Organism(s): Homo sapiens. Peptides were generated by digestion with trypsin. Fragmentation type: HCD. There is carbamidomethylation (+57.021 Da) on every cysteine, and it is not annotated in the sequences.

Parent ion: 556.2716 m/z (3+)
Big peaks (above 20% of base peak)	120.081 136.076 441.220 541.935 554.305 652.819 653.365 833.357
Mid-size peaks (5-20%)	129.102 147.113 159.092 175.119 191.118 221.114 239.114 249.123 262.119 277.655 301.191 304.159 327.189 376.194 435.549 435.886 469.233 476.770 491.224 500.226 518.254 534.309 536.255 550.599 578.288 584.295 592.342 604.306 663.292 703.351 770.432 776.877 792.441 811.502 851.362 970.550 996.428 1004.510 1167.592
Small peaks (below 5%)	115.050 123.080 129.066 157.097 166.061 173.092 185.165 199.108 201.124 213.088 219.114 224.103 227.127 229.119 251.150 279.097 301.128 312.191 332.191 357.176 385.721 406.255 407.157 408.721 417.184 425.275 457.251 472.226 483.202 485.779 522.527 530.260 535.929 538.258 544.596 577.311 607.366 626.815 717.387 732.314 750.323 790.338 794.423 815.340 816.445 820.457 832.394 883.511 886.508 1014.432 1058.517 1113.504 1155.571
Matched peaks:
b1 115.050
immonium F 120.081
immonium Y 136.076
y1 175.119
y3^2 221.114
internal TH 239.114
internal FT 249.123
internal LH 251.150
b2 262.119
y4^2 277.655
internal HY 301.128
y2 304.159
y5^2 327.189
y6^2 408.721
b7-H2O^2 417.184
y10^3 435.549
y3 441.220
y11^3 469.233
b4 500.226
y12^3 518.254
p-NH3^3 550.599
y4 554.305
y9^2 584.295
y10^2 652.819
y5 653.365
b5 663.292
y11^2 703.351
b6-H2O 732.314
b6 750.323
y12^2 776.877
y6 816.445
b7-H2O 833.357
b7 851.362
b8-H2O 996.428
y8 1004.510
b8 1014.432
b9 1113.504
y9 1167.592
Top hit: (+43.01)-AFTHYSTYVLHER - 0.99
Calculated monoisotopic mass: 1665.7900 Da; Precursor error: +1.8 ppm; Explained intensity: 66%; Protein: Zinc finger protein 460 (ZNF460, Q14592); Species: Homo sapiens
Further peaks fit a co-eluting peptide: RHTVLYISPPPEDLLDNSR (4+), giving y3 376.194, y4 491.224, y5 604.306, b5 607.366, y6 717.387, b6 770.432, b7 883.511, b8 970.550, y9 1058.517, y10 1155.571